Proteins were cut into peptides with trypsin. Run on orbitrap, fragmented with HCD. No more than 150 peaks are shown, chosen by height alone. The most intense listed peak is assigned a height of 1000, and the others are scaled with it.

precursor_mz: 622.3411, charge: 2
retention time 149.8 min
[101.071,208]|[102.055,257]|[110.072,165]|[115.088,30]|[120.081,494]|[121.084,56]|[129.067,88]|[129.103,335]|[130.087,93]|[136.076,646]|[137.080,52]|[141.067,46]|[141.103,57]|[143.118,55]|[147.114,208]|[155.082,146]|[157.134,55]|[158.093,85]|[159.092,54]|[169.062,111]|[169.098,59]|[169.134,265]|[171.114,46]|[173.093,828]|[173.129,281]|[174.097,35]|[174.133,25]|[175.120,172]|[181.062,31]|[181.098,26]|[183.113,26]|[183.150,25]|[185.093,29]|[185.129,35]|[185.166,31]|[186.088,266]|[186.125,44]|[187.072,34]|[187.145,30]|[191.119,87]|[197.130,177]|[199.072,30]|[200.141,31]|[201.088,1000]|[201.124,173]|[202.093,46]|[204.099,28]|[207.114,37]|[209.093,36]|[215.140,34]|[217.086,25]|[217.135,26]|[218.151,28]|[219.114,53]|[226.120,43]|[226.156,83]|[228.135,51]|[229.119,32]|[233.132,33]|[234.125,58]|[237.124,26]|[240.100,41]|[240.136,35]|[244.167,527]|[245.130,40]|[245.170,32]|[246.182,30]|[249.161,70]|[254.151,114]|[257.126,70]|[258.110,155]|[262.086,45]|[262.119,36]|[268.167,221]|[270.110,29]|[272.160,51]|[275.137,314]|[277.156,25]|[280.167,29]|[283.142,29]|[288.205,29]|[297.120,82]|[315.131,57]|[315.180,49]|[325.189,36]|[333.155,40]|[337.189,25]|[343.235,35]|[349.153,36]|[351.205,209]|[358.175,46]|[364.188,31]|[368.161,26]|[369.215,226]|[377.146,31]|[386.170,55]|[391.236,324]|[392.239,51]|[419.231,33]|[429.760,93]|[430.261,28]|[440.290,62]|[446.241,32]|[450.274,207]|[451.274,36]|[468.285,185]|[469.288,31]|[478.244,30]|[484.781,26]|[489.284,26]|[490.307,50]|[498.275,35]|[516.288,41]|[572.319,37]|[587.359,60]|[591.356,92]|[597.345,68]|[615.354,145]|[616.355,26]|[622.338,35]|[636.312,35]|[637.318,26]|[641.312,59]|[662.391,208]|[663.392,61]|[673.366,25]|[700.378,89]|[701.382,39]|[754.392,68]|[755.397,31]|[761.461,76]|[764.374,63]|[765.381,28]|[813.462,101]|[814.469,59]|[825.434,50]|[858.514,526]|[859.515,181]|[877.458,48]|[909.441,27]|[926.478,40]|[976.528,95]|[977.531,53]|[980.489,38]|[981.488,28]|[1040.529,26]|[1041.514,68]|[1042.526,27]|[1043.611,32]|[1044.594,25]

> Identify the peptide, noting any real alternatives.
1. AEGQPVATVFPK: 99%

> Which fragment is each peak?
| m/z | ion |
|---|---|
| 101.071 | Imm-Q |
| 102.055 | Imm-E |
| 120.081 | Imm-F |
| 121.084 | Imm-F iso1 |
| 129.103 | y(1)-18 |
| 130.087 | y(1)-17 |
| 147.114 | y(1) |
| 173.093 | a(2) |
| 174.097 | a(2) iso1 |
| 201.088 | b(2) |
| 202.093 | b(2) iso1 |
| 226.156 | y(2)-18 |
| 240.100 | b(3)-18 |
| 244.167 | y(2) |
| 245.170 | y(2) iso1 |
| 254.151 | int VAT-18 |
| 258.110 | b(3) |
| 268.167 | int PVA |
| 272.160 | int VAT |
| 283.142 | int GQP |
| 297.120 | int EGQ-18 |
| 315.131 | int EGQ |
| 325.189 | int QPV |
| 358.175 | a(4) |
| 368.161 | b(4)-18 |
| 369.215 | int PVAT |
| 386.170 | b(4) |
| 391.236 | y(3) |
| 392.239 | y(3) iso1 |
| 419.231 | int ATVF |
| 429.760 | y(8)^2 |
| 430.261 | y(8)^2 iso1 |
| 468.285 | int PVATV |
| 469.288 | int PVATV iso1 |
| 484.781 | y(9)-18^2 |
| 490.307 | y(4) |
| 591.356 | y(5) |
| 615.354 | int PVATVF |
| 616.355 | int PVATVF iso1 |
| 622.338 | p^2 |
| 662.391 | y(6) |
| 663.392 | y(6) iso1 |
| 761.461 | y(7) |
| 858.514 | y(8) |
| 859.515 | y(8) iso1 |

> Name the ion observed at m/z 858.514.
The ion observed at m/z 858.514 is y(8). It represents the last 8 residues (PVATVFPK), charge 1+.

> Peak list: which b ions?
b2, b3 and b4.

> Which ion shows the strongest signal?
It is b(2) at m/z 201.088: the first 2 residues (AE), charge 1+.